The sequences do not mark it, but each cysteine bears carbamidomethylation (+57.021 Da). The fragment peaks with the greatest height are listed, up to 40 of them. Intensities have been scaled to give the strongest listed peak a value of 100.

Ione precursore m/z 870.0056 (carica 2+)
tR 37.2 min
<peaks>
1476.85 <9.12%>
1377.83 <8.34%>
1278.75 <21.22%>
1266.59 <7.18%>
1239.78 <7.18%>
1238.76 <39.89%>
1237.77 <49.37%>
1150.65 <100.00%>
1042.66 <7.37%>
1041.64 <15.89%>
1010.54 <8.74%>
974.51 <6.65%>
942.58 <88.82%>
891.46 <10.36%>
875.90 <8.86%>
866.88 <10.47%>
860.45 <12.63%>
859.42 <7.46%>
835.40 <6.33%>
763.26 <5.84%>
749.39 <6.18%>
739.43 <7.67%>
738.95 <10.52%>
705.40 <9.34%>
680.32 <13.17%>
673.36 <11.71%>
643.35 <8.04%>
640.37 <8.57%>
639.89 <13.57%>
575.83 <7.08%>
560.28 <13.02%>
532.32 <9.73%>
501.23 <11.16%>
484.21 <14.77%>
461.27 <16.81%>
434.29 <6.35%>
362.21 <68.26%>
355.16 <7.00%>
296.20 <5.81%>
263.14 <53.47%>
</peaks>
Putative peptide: YVVVKPIFDLYAAIK
Est. probability: 0.90
Modifications: none
Elemental formula: C87H135N17O20
Calculated monoisotopic mass: 1738.0069 Da
Matched intensity: 42%
Neutral mass: 1737.997 Da
Stretches of unproven order: Y1-V2, P6-K15
Assignments:
y10	1150.65
y10^2+	575.83
y11	1278.75
y11^2+	639.89
y12	1377.83
y13^2+	738.95
b2	263.14
b3	362.21
b4	461.27
int. PIFDLY	749.39
Apparently also in the isolation window: VSEANPVVPTLVPLFR, 2+, precursor 869.50. Ions: b5 501.23, y4 532.32, y8 942.58, y9 1041.64, y11 1237.77

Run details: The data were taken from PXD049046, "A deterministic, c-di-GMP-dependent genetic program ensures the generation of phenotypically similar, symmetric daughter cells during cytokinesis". Species of origin: Myxococcus xanthus. Experimental condition: material: cells; treatment: biotin 100 µM and cephalexin 35 µg/ml; time: 4 h; medium: 1% CTT liquid medium; extract: streptavidin enrichment of biotinylated proteins, on-bead tryptic digest. The peptides come from proteins digested with trypsin. Which instrument and fragmentation? Orbitrap Exploris 480 and HCD.